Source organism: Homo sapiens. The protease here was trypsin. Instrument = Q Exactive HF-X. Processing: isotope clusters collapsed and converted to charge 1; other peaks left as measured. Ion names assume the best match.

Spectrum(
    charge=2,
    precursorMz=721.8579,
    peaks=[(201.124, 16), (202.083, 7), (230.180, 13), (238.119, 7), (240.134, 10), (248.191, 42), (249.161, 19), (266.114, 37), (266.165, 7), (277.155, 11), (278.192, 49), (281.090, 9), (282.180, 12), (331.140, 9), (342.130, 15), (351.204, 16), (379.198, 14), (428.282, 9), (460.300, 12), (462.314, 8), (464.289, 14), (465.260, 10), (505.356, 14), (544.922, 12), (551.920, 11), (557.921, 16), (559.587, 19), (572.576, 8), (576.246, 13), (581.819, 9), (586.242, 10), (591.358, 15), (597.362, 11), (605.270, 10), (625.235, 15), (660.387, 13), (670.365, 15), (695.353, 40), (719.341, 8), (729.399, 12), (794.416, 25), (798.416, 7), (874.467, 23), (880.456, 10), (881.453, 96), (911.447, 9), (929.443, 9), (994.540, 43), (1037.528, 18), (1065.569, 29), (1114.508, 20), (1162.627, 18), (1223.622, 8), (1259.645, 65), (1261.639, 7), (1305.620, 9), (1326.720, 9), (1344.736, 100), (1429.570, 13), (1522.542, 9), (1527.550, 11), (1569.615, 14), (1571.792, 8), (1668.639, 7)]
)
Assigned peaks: 266.165 [y2], 281.090 [b2], 282.180 [int PAL], 351.204 [b4-H3PO4], 464.289 [b5-H3PO4], 465.260 [y4], 581.819 [y11 2+], 695.353 [y6], 794.416 [y7], 881.453 [y8], 994.540 [y9], 1065.569 [y10], 1162.627 [y11]
Hits: {"IS[Phospho]PALSVTEAQDK[Label:2H(4)]": "99%"}
Mods: phosphorylation on S2 and a SILAC label on K13; Chemical formula: C58H96[2H]4N15O25P; Calculated mass: 1441.7003 Da; Protein match: Sorting nexin-19 (SNX19, Q92543); Residues: 732-744; Protein's organism: Homo sapiens; Precursor neutral mass: 1441.701 Da